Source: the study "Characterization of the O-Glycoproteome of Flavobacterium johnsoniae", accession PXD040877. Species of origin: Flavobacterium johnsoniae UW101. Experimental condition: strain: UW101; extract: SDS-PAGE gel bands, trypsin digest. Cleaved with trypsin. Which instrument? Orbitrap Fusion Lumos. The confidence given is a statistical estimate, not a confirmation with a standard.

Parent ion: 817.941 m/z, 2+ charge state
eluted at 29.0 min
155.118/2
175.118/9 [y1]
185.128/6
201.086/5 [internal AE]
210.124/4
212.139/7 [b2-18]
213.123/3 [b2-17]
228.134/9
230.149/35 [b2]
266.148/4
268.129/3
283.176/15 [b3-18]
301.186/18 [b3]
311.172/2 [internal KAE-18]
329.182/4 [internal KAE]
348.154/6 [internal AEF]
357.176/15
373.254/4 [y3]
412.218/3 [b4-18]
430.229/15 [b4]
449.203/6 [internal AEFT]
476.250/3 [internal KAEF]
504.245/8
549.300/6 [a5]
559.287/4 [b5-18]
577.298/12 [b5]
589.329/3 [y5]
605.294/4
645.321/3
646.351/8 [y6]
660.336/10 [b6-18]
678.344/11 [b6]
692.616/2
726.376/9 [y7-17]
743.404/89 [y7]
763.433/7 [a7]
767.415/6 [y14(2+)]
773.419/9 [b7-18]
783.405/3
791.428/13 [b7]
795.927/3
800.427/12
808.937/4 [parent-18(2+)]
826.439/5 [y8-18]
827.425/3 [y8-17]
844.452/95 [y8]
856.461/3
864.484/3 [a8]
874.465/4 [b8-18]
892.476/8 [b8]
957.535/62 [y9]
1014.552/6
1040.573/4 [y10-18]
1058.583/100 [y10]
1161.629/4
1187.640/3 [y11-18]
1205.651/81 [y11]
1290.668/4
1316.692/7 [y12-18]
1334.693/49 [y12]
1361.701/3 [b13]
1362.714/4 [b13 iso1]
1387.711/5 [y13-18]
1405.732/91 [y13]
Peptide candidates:
- TKAEFTITPGSEVVR - very high, 99%
Modifications: none
Elemental formula: C72H119N19O24
Monoisotopic mass: 1633.8675 Da
Share of listed intensity explained: 90%
Bond coverage: 13 of 14
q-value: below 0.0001
Source protein: Aconitate hydratase A (Fjoh_1952, A5FII8)
Taxon: Flavobacterium johnsoniae
Observed mass: 1633.867 Da
Stretches of unproven order: S11-E12